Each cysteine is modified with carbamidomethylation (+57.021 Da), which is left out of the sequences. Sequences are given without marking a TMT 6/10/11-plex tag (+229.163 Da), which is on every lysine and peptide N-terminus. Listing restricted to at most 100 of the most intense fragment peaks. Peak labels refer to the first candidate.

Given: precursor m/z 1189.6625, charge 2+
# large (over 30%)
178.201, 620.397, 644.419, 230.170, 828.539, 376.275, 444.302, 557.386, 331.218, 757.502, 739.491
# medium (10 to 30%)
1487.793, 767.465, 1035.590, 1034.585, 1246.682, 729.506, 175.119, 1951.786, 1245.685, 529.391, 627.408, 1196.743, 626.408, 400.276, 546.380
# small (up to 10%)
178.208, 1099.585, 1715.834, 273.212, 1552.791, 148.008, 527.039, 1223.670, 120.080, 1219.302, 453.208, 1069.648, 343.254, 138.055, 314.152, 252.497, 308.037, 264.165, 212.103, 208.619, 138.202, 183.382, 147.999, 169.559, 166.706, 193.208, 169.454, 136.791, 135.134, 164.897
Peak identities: 120.080 = imm(F) | 212.103 = internal-PN | 230.170 = whole tag | 331.218 = b1 | 376.275 = y1 | 444.302 = b2 | 453.208 = internal-PGSPN | 529.391 = a3 | 557.386 = b3 | 620.397 = y3 | 626.408 = b4-H2O | 644.419 = b4 | 729.506 = a5 | 739.491 = b5-H2O | 757.502 = b5 | 767.465 = y4 | 828.539 = b6 | 1034.585 = y7-CH4SO | 1035.590 = y7-CH4SO isotope | 1069.648 = b9 | 1245.685 = y9-CH4SO | 1246.682 = y9-CH4SO isotope
Call: TLISLAPGSPNPSM[+15.9949]FPFK
How sure: 99%
Calculated mass: 2377.3121 Da | Precursor error: -0.7 ppm | Bond coverage: 10 of 17 | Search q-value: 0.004 | Taxon: Mus musculus | Observed mass: 2377.310 Da | Residues the ladder does not order: P7-S9, P10-M14, P16-F17

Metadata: Sample species: Mus musculus. Conditions of this sample: run type: fraction series; material: liver; genotype: Hlcs floxed; time: 24 h fasted; tmt mix: eGFP-injected control and iCre-injected Hlcs liver knockout; fraction: 24. Proteins were subjected to digestion with trypsin. The instrument in this experiment was Orbitrap Fusion Lumos; ions were fragmented by HCD.